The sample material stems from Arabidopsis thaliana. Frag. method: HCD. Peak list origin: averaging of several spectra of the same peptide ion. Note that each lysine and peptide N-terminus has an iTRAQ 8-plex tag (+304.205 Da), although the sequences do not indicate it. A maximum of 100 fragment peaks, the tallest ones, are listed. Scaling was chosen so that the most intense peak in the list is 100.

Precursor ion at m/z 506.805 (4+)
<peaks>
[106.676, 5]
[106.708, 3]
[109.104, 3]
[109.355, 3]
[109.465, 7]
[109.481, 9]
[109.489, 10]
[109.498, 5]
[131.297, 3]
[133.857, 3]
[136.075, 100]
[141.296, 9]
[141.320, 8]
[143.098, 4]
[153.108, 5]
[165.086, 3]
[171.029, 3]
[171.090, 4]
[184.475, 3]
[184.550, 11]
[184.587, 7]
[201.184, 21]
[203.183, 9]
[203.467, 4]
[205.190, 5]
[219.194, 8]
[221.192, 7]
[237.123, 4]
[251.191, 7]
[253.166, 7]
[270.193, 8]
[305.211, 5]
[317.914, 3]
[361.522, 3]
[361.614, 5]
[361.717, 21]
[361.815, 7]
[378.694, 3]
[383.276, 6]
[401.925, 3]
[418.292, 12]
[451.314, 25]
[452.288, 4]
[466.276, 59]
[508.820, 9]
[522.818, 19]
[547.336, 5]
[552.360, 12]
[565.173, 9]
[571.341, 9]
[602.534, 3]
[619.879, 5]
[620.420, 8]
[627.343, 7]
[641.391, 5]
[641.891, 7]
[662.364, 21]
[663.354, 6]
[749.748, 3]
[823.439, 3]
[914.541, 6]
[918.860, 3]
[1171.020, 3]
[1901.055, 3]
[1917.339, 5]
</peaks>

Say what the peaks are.
mz,ion
136.075,imm Y
270.193,internal LR
305.211,cleaved tag
383.276,internal LRI
418.292,b1
451.314,y1
466.276,b5++
522.818,b6++
547.336,b2
552.360,y2
571.341,b7++
619.879,b8++
662.364,b3

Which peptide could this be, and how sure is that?
LEDLRIPPAYTK (confident, 99%)

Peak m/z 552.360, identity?
mz=552.360; ion=y2; description=the last 2 residues (TK), charge 1+

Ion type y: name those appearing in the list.
y1 and y2.

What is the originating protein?
Ribulose bisphosphate carboxylase large chain (rbcL, O03042), residues 135 to 146.

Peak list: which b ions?
b1, b2, b3, b5, b6, b7 and b8.